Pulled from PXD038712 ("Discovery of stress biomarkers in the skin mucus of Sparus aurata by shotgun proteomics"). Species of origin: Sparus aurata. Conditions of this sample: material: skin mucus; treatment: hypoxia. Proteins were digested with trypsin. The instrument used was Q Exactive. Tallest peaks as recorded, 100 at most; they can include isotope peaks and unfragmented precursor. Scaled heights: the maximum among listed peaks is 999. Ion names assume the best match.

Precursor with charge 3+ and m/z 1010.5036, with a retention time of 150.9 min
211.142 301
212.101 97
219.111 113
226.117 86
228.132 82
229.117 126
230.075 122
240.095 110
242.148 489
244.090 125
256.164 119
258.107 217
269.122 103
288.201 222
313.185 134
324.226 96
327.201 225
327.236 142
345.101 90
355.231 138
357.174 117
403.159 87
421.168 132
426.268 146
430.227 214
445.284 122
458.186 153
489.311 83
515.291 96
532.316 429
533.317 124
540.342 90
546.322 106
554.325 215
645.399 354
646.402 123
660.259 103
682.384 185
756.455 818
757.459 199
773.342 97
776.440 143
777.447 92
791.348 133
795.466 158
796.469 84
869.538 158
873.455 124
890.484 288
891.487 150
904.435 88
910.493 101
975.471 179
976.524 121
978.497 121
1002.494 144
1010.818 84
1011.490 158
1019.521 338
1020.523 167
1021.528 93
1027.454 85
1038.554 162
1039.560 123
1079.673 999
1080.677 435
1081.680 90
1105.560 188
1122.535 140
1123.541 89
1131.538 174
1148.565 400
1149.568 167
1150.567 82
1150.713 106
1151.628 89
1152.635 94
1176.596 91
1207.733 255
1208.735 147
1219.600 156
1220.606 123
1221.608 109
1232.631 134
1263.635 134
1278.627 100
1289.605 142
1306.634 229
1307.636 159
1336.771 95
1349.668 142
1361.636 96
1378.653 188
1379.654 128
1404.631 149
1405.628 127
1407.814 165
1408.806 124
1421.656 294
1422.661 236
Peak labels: 288.201: y2 +LR | 445.284: y3 +R[+0.9840] | 532.316: y4 +S | 645.399: y5 +L | 776.440: y6 +M | 890.484: y7 +N | 1019.521: y8 +E | 1148.565: y9 +E | 1219.600: y10 +A | 1306.634: y11 +S | 1421.656: y12 +D | 242.148: b3 +VAA | 355.231: b4 +L | 426.268: b5 +A | 554.325: b6 +Q | 682.384: b7 +Q | 795.466: b8 +L | 910.493: b9 +D | 1038.554: b10 +Q | 1151.628: b11 +L | 515.291: y4-NH3 | 873.455: y7-NH3 | 1002.494: y8-NH3 | 1131.538: y9-NH3 | 1289.605: y11-NH3 | 1404.631: y12-NH3 | 327.236: a4 | 256.164: internal AAL | 313.185: internal LAQ | 327.201: internal AALA | 345.101: internal DND | 357.174: internal QLD | 458.186: internal LDND | 533.317: y4 13C | 646.402: y5 13C | 777.447: y6 13C | 796.469: b8 13C | 891.487: y7 13C | 1020.523: y8 13C | 1021.528: y8 13C2 | 1039.560: b10 13C | 1149.568: y9 13C | 1150.567: y9 13C2 | 1152.635: b11 13C | 1220.606: y10 13C | 1221.608: y10 13C2 | 1307.636: y11 13C | 1405.628: y12-NH3 13C | 1422.661: y12 13C
Hits:
1. VAALAQQLDQLDNDLDSAEENMLSR[+0.9840]LR (fairly confident)
Chemical formula: C125H209N37O48S | Mass error: +3.9 ppm | Share of listed intensity explained: 50% | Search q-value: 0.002 | Source protein: Envoplakin a (evpla, A0A671YGU6) | Taxon: Sparus aurata